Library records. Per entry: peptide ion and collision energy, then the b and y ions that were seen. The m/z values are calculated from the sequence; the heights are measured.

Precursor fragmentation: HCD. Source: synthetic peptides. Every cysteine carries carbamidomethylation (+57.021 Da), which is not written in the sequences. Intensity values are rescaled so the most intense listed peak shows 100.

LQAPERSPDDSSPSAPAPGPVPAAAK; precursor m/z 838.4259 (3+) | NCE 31
147.113 4 y1
242.150 18 b2
289.187 3 y3
313.187 19 b3
327.203 5 y7^2
404.240 68 y9^2
439.758 5 y10^2
457.277 51 y5
488.285 11 y11^2
523.803 5 y12^2
598.781 3 b11^2
615.846 15 y14^2
642.297 6 b12^2
653.398 14 y7
710.420 12 y8
734.339 5 b14^2
807.472 100 y9
878.509 10 y10
975.562 90 y11
994.495 4 b9
1046.599 6 y12
1101.045 15 y23^2
1109.522 10 b10
1133.631 6 y13
1136.564 8 y24^2
1196.554 5 b11
1230.684 10 y14
1283.586 26 b12
1467.671 5 b14
1538.708 14 b15
1706.798 3 b17

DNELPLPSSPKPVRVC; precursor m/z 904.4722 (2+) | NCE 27
179.048 4 y1
230.077 21 b2
359.120 82 b3
434.218 4 y3
472.204 29 b4
563.805 41 y10^2
569.257 14 b5
620.348 2 y11^2
630.339 15 y5
668.874 100 y12^2
682.341 8 b6
725.416 22 y13^2
758.434 2 y6
765.917 5 b14^2
789.937 6 y14^2
815.452 9 b15^2
846.959 21 y15^2
855.487 12 y7
942.519 6 y8
953.457 2 b9
1029.551 4 y9
1126.604 59 y10
1178.605 1 b11
1239.688 5 y11
1336.741 72 y12
1449.825 2 y13

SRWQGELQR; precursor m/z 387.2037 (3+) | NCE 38
175.119 100 y1
208.634 3 y3^2
244.140 43 b2
303.178 44 y2
416.262 63 y3
429.217 5 b7^2
430.220 12 b3
545.304 14 y4
602.326 29 y5
615.300 14 b5
744.342 7 b6

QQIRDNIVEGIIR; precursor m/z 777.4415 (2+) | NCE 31
175.119 86 y1
257.124 15 b2
288.203 7 y2
434.735 6 b7^2
458.309 100 y4
526.310 5 b4
577.302 17 b10^2
587.351 20 y5
641.337 35 b5
649.383 6 y11^2
686.420 24 y6
713.412 5 y12^2
799.504 8 y7
868.464 16 b7
913.547 51 y8
967.532 19 b8
1028.573 33 y9
1096.575 64 b9
1153.596 25 b10
1266.680 16 b11
1379.764 24 b12

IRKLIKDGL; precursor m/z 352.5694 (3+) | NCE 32
132.102 33 y1
189.123 11 y2
199.647 5 b3^2
256.189 34 b4^2
270.192 30 b2
376.779 11 b6^2
398.287 100 b3
432.245 77 y4
434.292 8 b7^2
462.803 15 b8^2
471.808 33 y8^2
511.371 45 b4
545.329 31 y5
624.456 27 b5
752.550 9 b6

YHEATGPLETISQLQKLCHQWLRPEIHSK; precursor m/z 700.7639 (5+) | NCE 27
147.113 11 y1
234.145 12 y2
301.130 25 b2
330.143 3 b6^2
378.669 44 b7^2
430.172 10 b3
435.211 12 b8^2
484.288 5 y4
499.733 14 b9^2
501.209 3 b4
550.256 16 b10^2
568.631 4 y13^3
583.327 9 y9^2
602.257 7 b5
611.330 4 y14^3
613.330 4 y5
637.339 5 b17^3
647.357 11 y10^2
650.314 6 b12^2
659.278 64 b6
691.711 9 y16^3
734.397 16 y17^3
763.408 100 y18^3
795.902 8 y12^2
801.102 36 y19^3
834.785 46 y20^3
852.444 12 y13^2
866.484 12 y7
869.415 23 b8
877.799 40 y21^3
878.776 19 b22^3
915.494 11 y22^3
916.491 16 y14^2
998.458 13 b9

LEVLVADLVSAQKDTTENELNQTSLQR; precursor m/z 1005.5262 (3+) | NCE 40
175.119 17 y1
243.134 100 b2
303.178 7 y2
342.202 53 b3
416.262 5 y3
455.286 10 b4
503.294 12 y4
554.355 2 b5
604.341 11 y5
625.392 1 b6
732.400 8 y6
740.419 2 b7
846.443 17 y7
853.503 1 b8
888.940 1 y15^2
959.527 12 y8
1088.569 5 y9
1202.612 8 y10
1331.655 5 y11
1432.703 5 y12
1533.750 7 y13
1648.777 7 y14
1776.872 3 y15
1975.968 1 y17

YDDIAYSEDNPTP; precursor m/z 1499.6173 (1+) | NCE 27
116.071 8 y1
217.118 12 y2
314.171 71 y3
394.124 40 b3
428.214 31 y4
507.209 17 b4
578.246 89 b5
741.309 100 b6
759.316 34 y7
828.341 18 b7
922.379 19 y8
957.384 13 b8
1072.411 51 b9
1186.453 64 b10
1384.554 25 b12

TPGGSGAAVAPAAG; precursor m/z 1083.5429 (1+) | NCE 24
199.108 1 b2
218.114 1 y3
313.151 1 b4
315.166 7 y4
386.203 8 y5
400.183 1 b5
457.204 1 b6
485.272 1 y6
528.241 6 b7
556.309 2 y7
599.278 15 b8
627.346 1 y8
684.367 1 y9
698.347 51 b9
769.384 100 b10
771.400 1 y10
828.421 1 y11
866.437 2 b11
885.442 7 y12
937.474 8 b12
982.495 2 y13
1008.511 15 b13

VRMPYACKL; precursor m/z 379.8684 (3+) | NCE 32
132.102 33 y1
194.112 8 b3^2
256.177 78 b2
260.197 38 y2
387.217 100 b3
420.228 22 y3
491.265 22 y4
647.333 14 b5
751.381 2 y6